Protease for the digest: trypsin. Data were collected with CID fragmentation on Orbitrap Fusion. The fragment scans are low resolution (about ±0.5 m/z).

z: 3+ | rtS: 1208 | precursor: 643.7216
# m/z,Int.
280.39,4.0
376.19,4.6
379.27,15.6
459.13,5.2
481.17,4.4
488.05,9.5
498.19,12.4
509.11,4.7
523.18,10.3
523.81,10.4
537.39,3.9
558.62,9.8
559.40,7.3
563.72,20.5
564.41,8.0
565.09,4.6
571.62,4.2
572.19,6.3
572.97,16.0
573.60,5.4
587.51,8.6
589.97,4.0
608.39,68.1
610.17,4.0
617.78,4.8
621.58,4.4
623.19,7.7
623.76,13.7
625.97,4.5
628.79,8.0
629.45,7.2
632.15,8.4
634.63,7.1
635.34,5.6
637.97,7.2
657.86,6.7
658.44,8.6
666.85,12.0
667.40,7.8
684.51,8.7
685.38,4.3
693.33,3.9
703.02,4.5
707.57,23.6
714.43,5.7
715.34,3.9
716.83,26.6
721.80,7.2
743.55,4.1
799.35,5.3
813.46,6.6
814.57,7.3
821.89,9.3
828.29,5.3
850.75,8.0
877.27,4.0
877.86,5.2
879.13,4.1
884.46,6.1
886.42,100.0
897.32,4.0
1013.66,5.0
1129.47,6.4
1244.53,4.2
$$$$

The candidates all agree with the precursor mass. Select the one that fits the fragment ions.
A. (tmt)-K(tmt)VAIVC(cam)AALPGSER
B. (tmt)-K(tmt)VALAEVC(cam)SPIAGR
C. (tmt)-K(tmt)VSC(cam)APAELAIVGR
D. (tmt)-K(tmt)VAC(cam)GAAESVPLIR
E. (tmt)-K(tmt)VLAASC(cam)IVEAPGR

D = (tmt)-K(tmt)VAC(cam)GAAESVPLIR. Count the b and y ions that match: 9 for A, 3 for B, 7 for C, 15 for D and 4 for E.

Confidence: very strong, 99%
Peak identities:
379.27  b3 2+
488.05  b5 2+
523.81  b6 2+
587.51  b1
623.76  b8 2+
666.85  b9 2+
684.51  y6
685.38  y6 M+1
707.57  b10-H2O 2+
716.83  b10 2+
813.46  y7
821.89  b12 2+
884.46  y8